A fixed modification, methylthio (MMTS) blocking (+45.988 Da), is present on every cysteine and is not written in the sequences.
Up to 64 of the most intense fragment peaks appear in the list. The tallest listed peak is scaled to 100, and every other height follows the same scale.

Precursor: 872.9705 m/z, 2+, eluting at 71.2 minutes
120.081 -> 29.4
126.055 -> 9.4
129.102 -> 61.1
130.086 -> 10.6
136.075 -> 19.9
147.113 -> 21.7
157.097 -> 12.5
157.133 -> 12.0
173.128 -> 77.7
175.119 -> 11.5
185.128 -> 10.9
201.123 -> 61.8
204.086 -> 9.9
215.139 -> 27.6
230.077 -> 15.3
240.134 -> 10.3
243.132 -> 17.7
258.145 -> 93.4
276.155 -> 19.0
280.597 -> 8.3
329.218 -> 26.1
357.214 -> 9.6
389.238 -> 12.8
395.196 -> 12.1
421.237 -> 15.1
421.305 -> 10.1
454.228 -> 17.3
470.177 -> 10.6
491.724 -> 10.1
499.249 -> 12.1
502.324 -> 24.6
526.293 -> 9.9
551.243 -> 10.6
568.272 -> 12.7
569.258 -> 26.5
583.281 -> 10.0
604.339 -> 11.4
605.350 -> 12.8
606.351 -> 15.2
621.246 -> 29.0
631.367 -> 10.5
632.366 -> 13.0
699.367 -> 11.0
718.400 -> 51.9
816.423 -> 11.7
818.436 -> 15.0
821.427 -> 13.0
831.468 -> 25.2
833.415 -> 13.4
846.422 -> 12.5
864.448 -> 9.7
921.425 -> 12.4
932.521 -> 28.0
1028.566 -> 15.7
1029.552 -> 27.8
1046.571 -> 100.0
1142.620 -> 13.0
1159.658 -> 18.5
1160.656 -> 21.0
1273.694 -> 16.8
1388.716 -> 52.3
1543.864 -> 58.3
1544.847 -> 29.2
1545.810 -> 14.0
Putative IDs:
1) SLGVDNINTLSELLEK 99%
Formula: C75H129N19O28 | Calculated mass: 1743.9254 Da | Mass error: +0.6 ppm | Bond coverage: 13 of 15 | Species: Diaphorina citri | Observed mass: 1743.926 Da
Matched peaks:
m/z 147.113: y1
m/z 276.155: y2
m/z 389.238: y3
m/z 502.324: y4
m/z 631.367: y5
m/z 718.400: y6
m/z 932.521: y8
m/z 1046.571: y9
m/z 1159.658: y10
m/z 1273.694: y11
m/z 1388.716: y12
m/z 201.123: b2
m/z 258.145: b3
m/z 357.214: b4
m/z 699.367: b7
m/z 129.102: y1-18
m/z 130.086: y1-17
m/z 1028.566: y9-18
m/z 1029.552: y9-17
m/z 1142.620: y10-17
m/z 240.134: b3-18
m/z 454.228: b5-18
m/z 568.272: b6-18
m/z 569.258: b6-17
m/z 173.128: a2
m/z 329.218: a4
m/z 864.448: precursor-17(2+)
m/z 157.097: int GV
m/z 215.139: int TL
m/z 230.077: int DN
m/z 243.132: int EL
m/z 1160.656: y10 isotope

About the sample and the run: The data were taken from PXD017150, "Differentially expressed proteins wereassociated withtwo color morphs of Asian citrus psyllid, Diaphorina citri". This sample is of Diaphorina citri origin. Protease used: trypsin. Mass spectrometer used: Q Exactive.